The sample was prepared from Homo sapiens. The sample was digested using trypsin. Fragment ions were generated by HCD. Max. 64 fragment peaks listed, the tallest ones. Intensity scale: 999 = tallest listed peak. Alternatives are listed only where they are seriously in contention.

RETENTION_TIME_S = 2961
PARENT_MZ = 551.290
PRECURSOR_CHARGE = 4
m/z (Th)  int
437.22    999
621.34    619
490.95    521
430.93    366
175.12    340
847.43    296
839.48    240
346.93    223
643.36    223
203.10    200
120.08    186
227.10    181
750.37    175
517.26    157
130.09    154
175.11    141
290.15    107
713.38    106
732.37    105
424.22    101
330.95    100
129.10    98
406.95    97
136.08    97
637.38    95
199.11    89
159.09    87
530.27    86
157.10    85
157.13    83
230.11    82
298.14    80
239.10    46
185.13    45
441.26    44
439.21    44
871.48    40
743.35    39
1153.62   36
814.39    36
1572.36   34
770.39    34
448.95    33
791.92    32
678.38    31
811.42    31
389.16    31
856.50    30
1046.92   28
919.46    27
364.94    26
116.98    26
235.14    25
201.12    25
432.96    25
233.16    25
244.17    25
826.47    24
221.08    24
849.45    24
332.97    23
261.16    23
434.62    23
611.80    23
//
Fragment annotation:
mz,ion
175.12,y(1) +R
290.15,y(2) +D
437.22,y(3) +F
621.34,y(5) +AL
750.37,y(6) +E
847.43,y(7) +P
424.22,y(7)++
203.10,b(2) +TT
530.27,b(5) +NGR
643.36,b(6) +L
839.48,b(8) +PV
678.38,b(12)++
732.37,y(6)-H2O
175.11,a(2)
157.13,internal-AL-CO
185.13,internal-AL
199.11,internal-PE-CO
227.10,internal-PE
233.16,internal-LF-CO
261.16,internal-LF
298.14,internal-APE
389.16,internal-WMA
441.26,internal-NGRL
517.26,internal-KWMA
713.38,internal-PVKWMA
120.08,imm. F
159.09,imm. W
Match: TTNGRLPVKWMAPEALFDR - 0.90
Modifications: none; Monoisotopic mass: 2201.1415 Da; Share of listed intensity explained: 64%; Precursor neutral mass: 2201.131 Da